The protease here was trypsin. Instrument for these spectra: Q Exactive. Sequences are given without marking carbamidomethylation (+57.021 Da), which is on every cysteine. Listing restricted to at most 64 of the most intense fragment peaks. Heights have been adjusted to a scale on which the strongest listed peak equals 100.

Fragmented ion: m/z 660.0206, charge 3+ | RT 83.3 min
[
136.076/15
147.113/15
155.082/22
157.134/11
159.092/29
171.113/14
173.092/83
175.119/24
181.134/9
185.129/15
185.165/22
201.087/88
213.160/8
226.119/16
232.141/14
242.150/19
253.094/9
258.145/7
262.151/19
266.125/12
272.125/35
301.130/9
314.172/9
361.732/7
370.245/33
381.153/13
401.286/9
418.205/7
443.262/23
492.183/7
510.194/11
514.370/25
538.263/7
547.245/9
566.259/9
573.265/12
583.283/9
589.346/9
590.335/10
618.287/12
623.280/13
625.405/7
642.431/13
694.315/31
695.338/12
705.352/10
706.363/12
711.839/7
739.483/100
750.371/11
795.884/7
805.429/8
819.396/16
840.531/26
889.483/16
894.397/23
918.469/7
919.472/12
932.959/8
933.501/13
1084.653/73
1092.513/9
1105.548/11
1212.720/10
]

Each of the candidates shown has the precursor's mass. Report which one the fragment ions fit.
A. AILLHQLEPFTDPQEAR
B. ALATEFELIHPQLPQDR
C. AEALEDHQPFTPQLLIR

Final answer: C, AEALEDHQPFTPQLLIR.

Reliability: 99%
Explained peaks: 157.13 internal AL-CO; 173.09 a2; 175.12 y1; 185.13 internal AL; 201.09 b2; 226.12 internal QP; 242.15 internal QL; 253.09 internal DH; 266.13 internal HQ; 272.13 b3; 314.17 internal EAL; 361.73 y6-NH3++; 370.25 y6++; 381.15 internal DHQ; 401.29 y3; 510.19 internal EDHQ; 514.37 y4; 625.41 y5-NH3; 642.43 y5; 739.48 y6; 840.53 y7; 889.48 y15++; 894.40 b8; 1084.65 y9; 1212.72 y10